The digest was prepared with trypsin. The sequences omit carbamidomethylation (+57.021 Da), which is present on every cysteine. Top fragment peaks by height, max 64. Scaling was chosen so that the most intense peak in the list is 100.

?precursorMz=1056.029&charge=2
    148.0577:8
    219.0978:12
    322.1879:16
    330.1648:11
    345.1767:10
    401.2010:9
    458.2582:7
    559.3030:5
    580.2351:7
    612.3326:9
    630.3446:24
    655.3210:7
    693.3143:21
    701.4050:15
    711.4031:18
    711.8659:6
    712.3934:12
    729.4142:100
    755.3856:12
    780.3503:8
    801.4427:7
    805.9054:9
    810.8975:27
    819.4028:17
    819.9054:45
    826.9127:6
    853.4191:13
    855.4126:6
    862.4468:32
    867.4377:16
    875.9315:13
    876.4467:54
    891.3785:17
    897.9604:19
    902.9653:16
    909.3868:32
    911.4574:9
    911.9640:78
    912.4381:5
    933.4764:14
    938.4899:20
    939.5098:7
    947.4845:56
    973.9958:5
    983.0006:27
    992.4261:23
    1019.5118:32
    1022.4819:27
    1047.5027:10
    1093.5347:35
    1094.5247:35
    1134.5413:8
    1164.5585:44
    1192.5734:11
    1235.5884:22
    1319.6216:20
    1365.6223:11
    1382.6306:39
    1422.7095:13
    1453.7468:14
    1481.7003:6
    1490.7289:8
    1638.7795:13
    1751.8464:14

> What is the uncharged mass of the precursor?
Mass (neutral) 2110.043 Da, computed as (m/z − 1.00728) × 2.

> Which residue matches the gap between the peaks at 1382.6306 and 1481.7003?
Gap 99.0697: valine (V), residue mass 99.0684.

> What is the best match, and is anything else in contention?
KTDLTAVPEHSELSELAAAE (prob. 99%)

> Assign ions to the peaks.
y1 148.0577
y2 219.0978
y13 1382.6306
y14 1481.7003
b3 345.1767
b4 458.2582
b5 559.3030
b6 630.3446
b7 729.4142
b15++ 819.4028
b16++ 875.9315
b17++ 911.4574
b6-H2O 612.3326
b7-H2O 711.4031
b7-NH3 712.3934
b9-NH3 938.4899
b14-H2O 1490.7289
b15-NH3++ 810.8975
b16-NH3++ 867.4377
b17-NH3++ 902.9653
b19-NH3++ 973.9958
parent-NH3++ 1047.5027
int TDL 330.1648
int DLTA 401.2010
int PEHSE 580.2351
int PEHSEL 693.3143

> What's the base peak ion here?
The peak at m/z 729.4142 is b7: the first 7 residues (KTDLTAV), charge 1+.